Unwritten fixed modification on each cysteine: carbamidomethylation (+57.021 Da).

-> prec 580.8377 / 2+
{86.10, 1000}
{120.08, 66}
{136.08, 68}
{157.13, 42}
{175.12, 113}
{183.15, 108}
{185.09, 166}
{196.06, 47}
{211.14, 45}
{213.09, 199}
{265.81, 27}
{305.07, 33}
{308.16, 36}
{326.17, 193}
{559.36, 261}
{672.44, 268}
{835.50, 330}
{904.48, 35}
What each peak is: 175.12 [y(1) +R] | 559.36 [y(5)] | 672.44 [y(6) +L] | 835.50 [y(7) +Y] | 213.09 [b(2) +DP] | 326.17 [b(3) +I] | 308.16 [b(3)-H2O] | 185.09 [a(2)] | 183.15 [int. PI-CO] | 211.14 [int. PI] | 86.10 [Imm-L/I] | 136.08 [Imm-Y]
Potential peptides:
1) DPIYLGTLLR, 0.99
Modifications: none
Calculated mass: 1159.6601 Da
Precursor mass error: +0.6 ppm
Share of listed intensity explained: 92%
Cleavages seen: 5 of 9
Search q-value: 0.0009
Source protein: Uncharacterized protein (SMACR_06020, A0A8S8ZFK3)
Organism: Sordaria macrospora
Measured neutral mass: 1159.661 Da

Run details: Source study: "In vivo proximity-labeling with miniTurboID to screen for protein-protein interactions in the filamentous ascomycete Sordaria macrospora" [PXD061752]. The sample is from Sordaria macrospora. Sample details: material: mycelium, biotin affinity-enriched proteins; medium: Biomalt maize medium. Proteins were digested with trypsin. Run on Q Exactive HF. Fragments with a clear isotope pattern were recalculated as singly charged ions.